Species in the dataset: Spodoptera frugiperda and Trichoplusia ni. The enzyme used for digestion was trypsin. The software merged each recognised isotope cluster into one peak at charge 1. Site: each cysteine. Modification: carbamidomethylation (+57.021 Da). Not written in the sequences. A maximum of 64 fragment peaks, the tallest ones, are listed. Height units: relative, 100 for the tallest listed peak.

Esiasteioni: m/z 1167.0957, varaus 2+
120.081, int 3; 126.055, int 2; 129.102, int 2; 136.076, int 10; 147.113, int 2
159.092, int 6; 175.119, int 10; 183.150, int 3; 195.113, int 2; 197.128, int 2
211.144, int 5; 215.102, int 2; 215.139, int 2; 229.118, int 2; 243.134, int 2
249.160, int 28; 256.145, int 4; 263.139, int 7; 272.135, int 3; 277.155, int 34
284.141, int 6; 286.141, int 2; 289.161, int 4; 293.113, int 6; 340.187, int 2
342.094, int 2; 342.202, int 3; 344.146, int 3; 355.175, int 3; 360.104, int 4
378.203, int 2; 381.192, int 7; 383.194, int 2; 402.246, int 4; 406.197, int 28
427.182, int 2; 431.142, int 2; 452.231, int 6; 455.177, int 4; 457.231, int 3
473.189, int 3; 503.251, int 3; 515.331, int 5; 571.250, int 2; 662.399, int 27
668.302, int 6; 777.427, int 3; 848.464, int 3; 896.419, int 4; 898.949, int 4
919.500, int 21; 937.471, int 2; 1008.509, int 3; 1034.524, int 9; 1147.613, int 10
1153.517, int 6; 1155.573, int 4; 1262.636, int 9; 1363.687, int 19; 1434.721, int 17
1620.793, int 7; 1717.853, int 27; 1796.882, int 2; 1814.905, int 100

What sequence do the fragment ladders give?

Given a precursor m/z of 1167.0957 and a charge of 2+, the neutral mass equals 2332.177 Da.

From the C-terminus, the y series, with water plus one proton (19.018) as its origin:
y1 175.119: +156.101 = R
y2 289.161: +114.042 = N
y3 402.246: +113.085 = L/I
y4 515.331: +113.085 = L/I
y5 662.399: +147.068 = F
y6 777.427: +115.028 = D
y7 848.464: +71.037 = A
y8 919.500: +71.036 = A
y9 1034.524: +115.024 = D
y10 1147.613: +113.089 = L/I
y11 1262.636: +115.023 = D
y12 1363.687: +101.051 = T
y13 1434.721: +71.034 = A
y14 1620.793: +186.072 = W
y15 1717.853: +97.060 = P
y16 1814.905: +97.052 = P
MH+ exceeds the last y ion by 518.28, corresponding to a gap (residues unknown)

In the b series, reading runs from the N-terminus and begins at a proton (1.007):
b2 277.155: +276.148 = a gap, perhaps L/I + Y
b3 406.197: +129.042 = E

b 406.197 plus y 1814.905 differs from the neutral mass plus two protons by 113.09 = L/I

Combined: [276.148]ELPPWATDLDAADFLLNR. These steps give only the mass of each gap. Each L may be isoleucine.

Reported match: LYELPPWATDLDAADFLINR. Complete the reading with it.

LY weighs 276.147, for the gap of 276.148.
The whole peptide comes to 2332.174 Da, against 2332.177 measured.

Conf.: 99%
Explained peaks: {"immonium F": 120.08, "immonium Y": 136.08, "immonium W": 159.09, "y(1)": 175.12, "internal-LP-CO": 183.15, "internal-PP": 195.11, "internal-LP": 211.14, "internal-EL-CO": 215.14, "internal-DL": 229.12, "internal-EL": 243.13, "a(2)": 249.16, "internal-PW-CO": 256.15, "y(2)-NH3": 272.14, "b(2)": 277.16, "internal-PW": 284.14, "y(2)": 289.16, "internal-YE": 293.11, "internal-ELP": 340.19, "internal-DLD": 344.15, "internal-PWA": 355.18, "a(3)": 378.20, "internal-PPW": 381.19, "y(3)": 402.25, "b(3)": 406.20, "internal-PPWA": 452.23, "internal-YELP": 503.25, "y(4)": 515.33, "internal-PWATD": 571.25, "y(5)": 662.40, "internal-PPWATD": 668.30, "y(6)": 777.43, "y(7)": 848.46, "y(16)-H2O^2": 898.95, "y(8)": 919.50, "y(9)": 1034.52, "y(10)": 1147.61, "y(11)": 1262.64, "y(12)": 1363.69, "y(13)": 1434.72, "y(14)": 1620.79, "y(15)": 1717.85, "y(16)-H2O": 1796.88, "y(16)": 1814.91}